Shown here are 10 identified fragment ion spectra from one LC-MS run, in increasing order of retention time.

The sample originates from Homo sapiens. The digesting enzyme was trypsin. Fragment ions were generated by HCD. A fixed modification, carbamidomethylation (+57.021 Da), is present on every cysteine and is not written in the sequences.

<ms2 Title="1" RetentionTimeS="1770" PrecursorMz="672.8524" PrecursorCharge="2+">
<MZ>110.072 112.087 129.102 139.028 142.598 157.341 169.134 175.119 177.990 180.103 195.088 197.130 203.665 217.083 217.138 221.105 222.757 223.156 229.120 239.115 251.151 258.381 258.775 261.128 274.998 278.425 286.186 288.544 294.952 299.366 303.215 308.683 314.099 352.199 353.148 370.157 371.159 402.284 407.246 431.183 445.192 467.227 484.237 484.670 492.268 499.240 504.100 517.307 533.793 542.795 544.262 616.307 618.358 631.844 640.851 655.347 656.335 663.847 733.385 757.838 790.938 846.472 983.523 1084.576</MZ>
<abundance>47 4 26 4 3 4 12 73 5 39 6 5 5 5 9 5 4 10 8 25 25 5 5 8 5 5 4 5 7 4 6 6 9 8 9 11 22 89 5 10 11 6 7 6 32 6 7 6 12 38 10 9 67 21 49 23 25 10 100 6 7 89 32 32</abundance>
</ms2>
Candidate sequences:
1) LM[+15.9949]THLDTDVKR - confident, 99%
Modified residues: oxidation on M2 | Order not fixed by the main ion series: none
Peak annotations:
110.072	H immonium
112.087	R-NH3 immonium
175.119	y1
197.130	b2-CH4SO
217.083	int(DT)
221.105	int(TH-H2O)
223.156	int(HL-CO)
229.120	int(LD)
239.115	int(TH)
251.151	int(HL)
261.128	b2
286.186	y2-NH3
303.215	y2
352.199	int(THL)
402.284	y3
445.192	int(LDTD)
467.227	int(THLD)
492.268	y8^2
499.240	b4
517.307	y4
533.793	y9-H2O^2
542.795	y9^2
616.307	y10^2
618.358	y5
640.851	parent-CH4SO^2
663.847	parent-H2O^2
733.385	y6
846.472	y7
983.523	y8
1084.576	y9

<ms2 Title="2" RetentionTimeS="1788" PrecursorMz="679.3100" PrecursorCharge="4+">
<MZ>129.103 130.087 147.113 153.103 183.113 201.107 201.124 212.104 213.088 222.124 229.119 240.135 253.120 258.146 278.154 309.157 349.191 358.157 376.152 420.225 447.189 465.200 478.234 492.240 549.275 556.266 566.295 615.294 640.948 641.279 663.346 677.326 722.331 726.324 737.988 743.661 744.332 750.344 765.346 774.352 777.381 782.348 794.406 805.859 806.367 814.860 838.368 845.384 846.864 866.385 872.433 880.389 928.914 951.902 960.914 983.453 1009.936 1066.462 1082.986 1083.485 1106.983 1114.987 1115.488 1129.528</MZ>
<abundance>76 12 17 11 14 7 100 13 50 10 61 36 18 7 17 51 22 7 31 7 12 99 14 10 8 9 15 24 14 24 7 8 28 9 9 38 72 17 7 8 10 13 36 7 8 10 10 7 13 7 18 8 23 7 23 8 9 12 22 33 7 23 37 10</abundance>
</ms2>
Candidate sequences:
1) VEEKPPNPMEGM[+15.9949]TEEQKEHEAMK - confident, 98%
Modified residues: oxidation on M12 | Order not fixed by the main ion series: V1-E2, E3-K4, P6-N7, P8-M9, G11-E14, E15-Q16
Peak annotations:
129.103	y1-H2O
130.087	y1-NH3
147.113	y1
201.124	a2
212.104	int(PN)
229.119	b2
240.135	int(EK-H2O)
258.146	int(EK)
278.154	y2
309.157	int(PPN)
349.191	y3
478.234	y4
492.240	y8-NH3^2
556.266	y9-H2O^2
615.294	y5
640.948	y16^3
641.279	y16^3 13C
726.324	y6-H2O
743.661	y19^3
744.332	y6
750.344	y13-CH4SO^2
777.381	b7-NH3
782.348	y13^2
794.406	b7
846.864	y14^2
872.433	y7
928.914	y16-CH4SO^2
951.902	y16-H2O^2
960.914	y16^2
1066.462	y18^2
1082.986	y19-CH4SO^2
1083.485	y19-CH4SO^2 13C
1114.987	y19^2
1115.488	y19^2 13C
1129.528	y9

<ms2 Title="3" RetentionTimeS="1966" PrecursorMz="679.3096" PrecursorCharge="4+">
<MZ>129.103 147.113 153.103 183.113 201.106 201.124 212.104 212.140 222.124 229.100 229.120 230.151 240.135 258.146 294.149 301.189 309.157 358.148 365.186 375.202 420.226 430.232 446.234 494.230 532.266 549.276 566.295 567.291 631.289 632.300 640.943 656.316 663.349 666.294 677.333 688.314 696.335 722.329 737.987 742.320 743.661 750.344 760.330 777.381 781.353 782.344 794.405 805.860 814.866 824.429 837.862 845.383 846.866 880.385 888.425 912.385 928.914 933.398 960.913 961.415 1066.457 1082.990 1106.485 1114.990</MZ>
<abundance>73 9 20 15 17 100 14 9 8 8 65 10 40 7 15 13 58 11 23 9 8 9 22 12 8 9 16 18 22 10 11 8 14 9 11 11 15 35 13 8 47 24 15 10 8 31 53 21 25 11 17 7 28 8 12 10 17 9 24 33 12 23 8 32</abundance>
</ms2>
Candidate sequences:
1) VEEKPPNPMEGMTEEQKEHEAM[+15.9949]K - confident, 99%
Modified residues: oxidation on M22 | Order not fixed by the main ion series: V1-E2, E3-K4, P6-N7, G11-M12, T13-Q16
Peak annotations:
129.103	y1-H2O
147.113	y1
201.106	int(PM-CO)
201.124	a2
212.104	int(PN)
229.100	int(PM)
229.120	b2
230.151	y2-CH4SO
240.135	int(EK-H2O)
258.146	int(EK)
294.149	y2
301.189	y3-CH4SO
309.157	int(PPN)
365.186	y3
430.232	y4-CH4SO
446.234	b8^2
494.230	y4
567.291	y5-CH4SO
631.289	y5
640.943	y16^3
656.316	y11-CH4SO^2
666.294	int(PPNPME)
688.314	y11^2
696.335	y6-CH4SO
742.320	y6-H2O
743.661	y19^3
750.344	y13-CH4SO^2
760.330	y6
777.381	b7-NH3
782.344	y13^2
794.405	b7
814.866	y14-CH4SO^2
824.429	y7-CH4SO
837.862	y14-H2O^2
846.866	y14^2
880.385	y15-CH4SO^2
888.425	y7
912.385	y15^2
928.914	y16-CH4SO^2
960.913	y16^2
961.415	y16^2 13C
1066.457	y18^2
1082.990	y19-CH4SO^2
1114.990	y19^2

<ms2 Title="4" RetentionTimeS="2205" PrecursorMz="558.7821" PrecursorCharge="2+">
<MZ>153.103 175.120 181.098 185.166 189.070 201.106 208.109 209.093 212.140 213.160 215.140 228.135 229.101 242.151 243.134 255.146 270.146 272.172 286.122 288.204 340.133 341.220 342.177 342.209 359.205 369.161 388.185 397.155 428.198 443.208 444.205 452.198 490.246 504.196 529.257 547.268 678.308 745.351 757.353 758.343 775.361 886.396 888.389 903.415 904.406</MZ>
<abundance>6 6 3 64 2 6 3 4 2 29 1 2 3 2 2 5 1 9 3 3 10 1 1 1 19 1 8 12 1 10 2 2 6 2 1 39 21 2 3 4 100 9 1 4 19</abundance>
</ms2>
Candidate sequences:
1) VIQ[+0.9840]PMGMSPR - confident, 99%
Modified residues: deamidation on Q3 | Order not fixed by the main ion series: V1-I2
Peak annotations:
175.120	y1
185.166	a2
189.070	int(MG)
201.106	int(PM-CO)
213.160	b2
215.140	int(IQ[+0.9840]-CO)
229.101	int(PM)
243.134	int(IQ[+0.9840])
255.146	y2-NH3
272.172	y2
286.122	int(PMG)
342.177	y3-NH3
359.205	y3
388.185	y7^2
490.246	y4
504.196	int(PMGMS)
529.257	y5-H2O
547.268	y5
678.308	y6
757.353	y7-H2O
775.361	y7
886.396	y8-H2O
904.406	y8

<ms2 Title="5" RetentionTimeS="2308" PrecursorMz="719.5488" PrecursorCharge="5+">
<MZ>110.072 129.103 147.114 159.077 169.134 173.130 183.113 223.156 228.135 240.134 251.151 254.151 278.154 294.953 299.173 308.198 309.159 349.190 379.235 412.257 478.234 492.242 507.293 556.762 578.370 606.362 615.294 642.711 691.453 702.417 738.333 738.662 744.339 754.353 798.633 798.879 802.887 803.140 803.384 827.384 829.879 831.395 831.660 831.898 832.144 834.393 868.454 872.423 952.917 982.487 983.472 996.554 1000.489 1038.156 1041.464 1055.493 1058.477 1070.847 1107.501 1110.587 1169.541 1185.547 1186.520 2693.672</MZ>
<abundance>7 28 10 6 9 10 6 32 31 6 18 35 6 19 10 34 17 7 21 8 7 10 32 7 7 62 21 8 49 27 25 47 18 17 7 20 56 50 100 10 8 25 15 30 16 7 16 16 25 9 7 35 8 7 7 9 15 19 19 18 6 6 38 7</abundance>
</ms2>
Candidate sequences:
1) ASINPVTGRVEEKPPNPMEGMTEEQKEHEAMK - fairly confident, 90%
Modified residues: none | Order not fixed by the main ion series: A1-S2, I3-K13, P15-N16, P17-E24
Peak annotations:
110.072	H immonium
129.103	y1-H2O
147.114	y1
159.077	b2
254.151	b3-H2O
278.154	y2
349.190	y3
478.234	y4
492.242	y8-NH3^2
556.762	y9-NH3^2
615.294	y5
738.333	y19^3
738.662	y19^3 13C
744.339	y6
872.423	y7
952.917	y16^2
982.487	y8-H2O
983.472	y8-NH3
1000.489	y8
1058.477	y18^2

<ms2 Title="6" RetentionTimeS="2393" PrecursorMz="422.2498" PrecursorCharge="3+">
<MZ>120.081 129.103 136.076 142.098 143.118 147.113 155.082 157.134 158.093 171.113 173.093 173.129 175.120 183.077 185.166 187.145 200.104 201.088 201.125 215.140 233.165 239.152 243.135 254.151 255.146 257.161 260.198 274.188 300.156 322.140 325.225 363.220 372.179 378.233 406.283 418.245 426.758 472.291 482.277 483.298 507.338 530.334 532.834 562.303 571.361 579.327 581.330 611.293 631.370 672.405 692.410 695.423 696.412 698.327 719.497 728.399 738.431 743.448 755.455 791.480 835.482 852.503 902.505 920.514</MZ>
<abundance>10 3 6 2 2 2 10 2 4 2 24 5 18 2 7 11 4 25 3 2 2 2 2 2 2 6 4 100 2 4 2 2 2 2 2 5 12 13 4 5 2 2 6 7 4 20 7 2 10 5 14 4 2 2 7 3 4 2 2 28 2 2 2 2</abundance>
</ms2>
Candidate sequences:
1) AQ[+0.9840]VLPPLRDVR - confident, 98%
Modified residues: deamidation on Q2 | Order not fixed by the main ion series: A1-Q2, P6-D9
Peak annotations:
158.093	y1-NH3
173.093	a2
175.120	y1
183.077	b2-H2O
201.088	b2
257.161	y2-NH3
274.188	y2
300.156	b3
378.233	y6^2
418.245	y7-NH3^2
426.758	y7^2
482.277	int(PLRD)
483.298	y8^2
532.834	y9^2
579.327	int(PPLRD)
738.431	y6-NH3
755.455	y6
835.482	y7-NH3
852.503	y7

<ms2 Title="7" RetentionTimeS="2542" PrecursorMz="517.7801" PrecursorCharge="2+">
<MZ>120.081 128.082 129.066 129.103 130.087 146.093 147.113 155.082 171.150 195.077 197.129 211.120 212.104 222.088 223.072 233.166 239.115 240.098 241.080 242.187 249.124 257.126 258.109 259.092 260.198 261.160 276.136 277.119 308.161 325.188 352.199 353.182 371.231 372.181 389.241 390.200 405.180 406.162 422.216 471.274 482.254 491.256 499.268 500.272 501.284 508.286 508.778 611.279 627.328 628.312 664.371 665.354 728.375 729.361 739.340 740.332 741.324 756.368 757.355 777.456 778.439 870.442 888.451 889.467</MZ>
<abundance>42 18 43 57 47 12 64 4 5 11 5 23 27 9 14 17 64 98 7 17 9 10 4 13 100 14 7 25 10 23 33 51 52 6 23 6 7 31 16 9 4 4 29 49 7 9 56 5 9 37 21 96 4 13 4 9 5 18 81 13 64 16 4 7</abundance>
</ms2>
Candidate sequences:
1) QQLFQ[+0.9840]ELK - confident, 98%
Modified residues: deamidation on Q5 | Order not fixed by the main ion series: F4-Q5
Peak annotations:
120.081	F immonium
129.103	y1-H2O
130.087	y1-NH3
147.113	y1
233.166	int(LF-CO)
239.115	b2-H2O
240.098	b2-NH3
242.187	y2-H2O
249.124	int(FQ[+0.9840]-CO)
257.126	b2
259.092	int(Q[+0.9840]E)
260.198	y2
261.160	int(LF)
277.119	int(FQ[+0.9840])
352.199	b3-H2O
353.182	b3-NH3
371.231	y3-H2O
372.181	int(Q[+0.9840]EL)
389.241	y3
406.162	int(FQ[+0.9840]E)
499.268	b4-H2O
500.272	y4-H2O
508.778	parent-H2O^2
628.312	b5-H2O
665.354	y5
757.355	b6-H2O
778.439	y6
870.442	b7-H2O
888.451	b7
889.467	y7-NH3

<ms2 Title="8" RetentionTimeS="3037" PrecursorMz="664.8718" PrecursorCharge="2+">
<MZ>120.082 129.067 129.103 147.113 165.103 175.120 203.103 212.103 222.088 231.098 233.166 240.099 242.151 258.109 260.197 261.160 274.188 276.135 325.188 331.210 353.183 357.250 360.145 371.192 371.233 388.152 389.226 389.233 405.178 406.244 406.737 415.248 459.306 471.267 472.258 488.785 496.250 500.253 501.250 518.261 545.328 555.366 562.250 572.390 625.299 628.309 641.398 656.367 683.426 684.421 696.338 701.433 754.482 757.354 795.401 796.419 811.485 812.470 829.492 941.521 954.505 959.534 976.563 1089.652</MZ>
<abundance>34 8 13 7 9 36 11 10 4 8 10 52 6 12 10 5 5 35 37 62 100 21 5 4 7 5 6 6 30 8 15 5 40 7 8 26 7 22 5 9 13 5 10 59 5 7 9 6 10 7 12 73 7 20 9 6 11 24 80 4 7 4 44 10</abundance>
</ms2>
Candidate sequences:
1) [-17.0265]-QQLFQELKGVR - confident, 99%
Modified residues: cyclisation to pyroglutamate on the N-terminus | Order not fixed by the main ion series: Q1-Q2
Peak annotations:
120.082	F immonium
175.120	y1
212.103	a2
222.088	b2-H2O
233.166	int(LF-CO)
240.099	b2
242.151	int(QL)
258.109	int(QE)
261.160	int(LF)
274.188	y2
276.135	int(FQ)
325.188	a3
331.210	y3
353.183	b3
371.192	int(QEL)
371.233	int(ELK)
405.178	int(FQE)
406.244	y7-H2O^2
406.737	y7-NH3^2
415.248	y7^2
459.306	y4
472.258	a4
488.785	y8^2
500.253	b4
518.261	int(LFQE)
545.328	y9^2
555.366	y5-NH3
572.390	y5
628.309	b5
683.426	y6-H2O
701.433	y6
757.354	b6
811.485	y7-H2O
812.470	y7-NH3
829.492	y7
959.534	y8-NH3
976.563	y8
1089.652	y9

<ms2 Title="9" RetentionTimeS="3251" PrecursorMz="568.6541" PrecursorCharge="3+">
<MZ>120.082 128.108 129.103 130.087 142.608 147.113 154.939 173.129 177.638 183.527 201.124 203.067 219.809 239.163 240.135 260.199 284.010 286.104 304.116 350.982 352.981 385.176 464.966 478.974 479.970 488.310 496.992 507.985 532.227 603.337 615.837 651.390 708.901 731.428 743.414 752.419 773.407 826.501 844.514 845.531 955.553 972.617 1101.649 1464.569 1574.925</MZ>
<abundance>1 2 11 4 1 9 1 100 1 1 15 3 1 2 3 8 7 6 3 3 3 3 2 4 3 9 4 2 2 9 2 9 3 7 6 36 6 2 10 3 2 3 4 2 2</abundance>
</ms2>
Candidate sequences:
1) SLSDTVEKLKDEVLK - confident, 99%
Modified residues: none | Order not fixed by the main ion series: S1-L2, T5-V6, E12-V13
Peak annotations:
129.103	y1-H2O
130.087	y1-NH3
147.113	y1
173.129	a2
201.124	b2
203.067	int(SD)
260.199	y2
286.104	int(SDT-H2O)
304.116	int(SDT)
385.176	b4-H2O
488.310	y4
603.337	y5
651.390	y11^2
708.901	y12^2
731.428	y6
743.414	y13-H2O^2
752.419	y13^2
826.501	y7-H2O
844.514	y7
972.617	y8
1101.649	y9

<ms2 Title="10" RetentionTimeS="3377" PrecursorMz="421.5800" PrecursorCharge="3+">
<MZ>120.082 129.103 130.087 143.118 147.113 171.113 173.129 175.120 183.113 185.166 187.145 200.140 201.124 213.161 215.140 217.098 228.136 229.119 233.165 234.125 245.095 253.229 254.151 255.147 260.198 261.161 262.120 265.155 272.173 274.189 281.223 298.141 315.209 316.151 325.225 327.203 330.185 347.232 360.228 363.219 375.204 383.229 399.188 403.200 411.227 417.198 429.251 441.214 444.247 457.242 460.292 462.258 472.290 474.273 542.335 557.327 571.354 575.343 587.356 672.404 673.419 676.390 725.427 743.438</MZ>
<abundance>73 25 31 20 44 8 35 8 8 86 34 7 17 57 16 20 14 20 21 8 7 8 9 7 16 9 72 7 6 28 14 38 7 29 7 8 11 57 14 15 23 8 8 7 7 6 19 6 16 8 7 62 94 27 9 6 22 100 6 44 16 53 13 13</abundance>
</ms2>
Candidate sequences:
1) VLFNITLDSIK - fairly confident, 90%
Modified residues: none | Order not fixed by the main ion series: V1-L2
Peak annotations:
120.082	F immonium
129.103	y1-H2O
130.087	y1-NH3
147.113	y1
173.129	int(SI-CO)
183.113	int(SI-H2O)
185.166	a2
187.145	int(IT-CO)
200.140	int(NI-CO)
201.124	int(SI)
213.161	b2
215.140	int(IT)
228.136	int(NI)
229.119	int(LD)
233.165	int(LF-CO)
234.125	int(FN-CO)
260.198	y2
261.161	int(LF)
262.120	int(FN)
298.141	int(LDS-H2O)
316.151	int(LDS)
330.185	y6-NH3^2
347.232	y3
360.228	b3
375.204	int(LFN)
417.198	int(TLDS)
444.247	y4-H2O
457.242	b4-NH3
462.258	y4
474.273	b4
557.327	y5-H2O
575.343	y5
587.356	b5
676.390	y6